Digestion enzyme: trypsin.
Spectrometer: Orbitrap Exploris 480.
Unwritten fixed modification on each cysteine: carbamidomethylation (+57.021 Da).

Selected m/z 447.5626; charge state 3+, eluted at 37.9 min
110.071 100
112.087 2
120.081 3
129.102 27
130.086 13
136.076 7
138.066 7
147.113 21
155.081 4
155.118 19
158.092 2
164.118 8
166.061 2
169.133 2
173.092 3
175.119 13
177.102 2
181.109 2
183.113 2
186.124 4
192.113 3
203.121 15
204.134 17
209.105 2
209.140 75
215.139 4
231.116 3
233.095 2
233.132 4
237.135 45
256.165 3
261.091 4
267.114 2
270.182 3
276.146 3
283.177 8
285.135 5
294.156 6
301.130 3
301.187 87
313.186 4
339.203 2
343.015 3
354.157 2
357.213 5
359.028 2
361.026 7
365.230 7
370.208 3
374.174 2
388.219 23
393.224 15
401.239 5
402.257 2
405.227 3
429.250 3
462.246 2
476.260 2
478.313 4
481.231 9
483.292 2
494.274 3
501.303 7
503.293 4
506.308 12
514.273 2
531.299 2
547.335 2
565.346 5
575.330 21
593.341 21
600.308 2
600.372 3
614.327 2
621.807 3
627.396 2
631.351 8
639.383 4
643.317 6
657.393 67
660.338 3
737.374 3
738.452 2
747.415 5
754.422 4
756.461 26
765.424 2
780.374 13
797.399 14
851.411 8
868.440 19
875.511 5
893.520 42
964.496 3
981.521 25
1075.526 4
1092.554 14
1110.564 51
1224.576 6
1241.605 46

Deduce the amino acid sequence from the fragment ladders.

In neutral form, the 3+ precursor at m/z 447.5626 has a mass of 1339.666 Da.

The y ladder begins at 19.018 (water plus a proton) and is read from the C-terminus:
y1 175.119: +156.101 = R
y3 402.257: +227.138 = a gap that could be A + R, or L/I + N, or Q + V
y4 531.299: +129.042 = E
y5 660.338: +129.039 = E
y6 797.399: +137.061 = H
y7 868.440: +71.041 = A
y8 981.521: +113.081 = L/I
y9 1110.564: +129.043 = E
y10 1241.605: +131.041 = M
Last y ion to MH+: 99.07 = V

These singly charged ions give only part of the sequence: VMELAHEE[gap 227.138]R. I and L are not distinguished.

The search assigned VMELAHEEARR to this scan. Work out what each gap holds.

The gap of 227.138 is AR, calculated 227.138.
Peptide mass: 1339.667 Da (calculated).

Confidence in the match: firm, 99%
Fragment annotation:
110.07 → imm(H)
1110.56 → y9
1241.61 → y10
981.52 → y8
868.44 → y7
203.12 → a2
797.40 → y6
1092.55 → y9-H2O
175.12 → y1
780.37 → y6-NH3
851.41 → y7-NH3
1224.58 → y10-NH3
643.32 → y5-NH3
964.50 → y8-NH3
660.34 → y5
231.12 → b2
112.09 → imm(R-NH3)
531.30 → y4
402.26 → y3
158.09 → y1-NH3
374.17 → MEL internal
514.27 → y4-NH3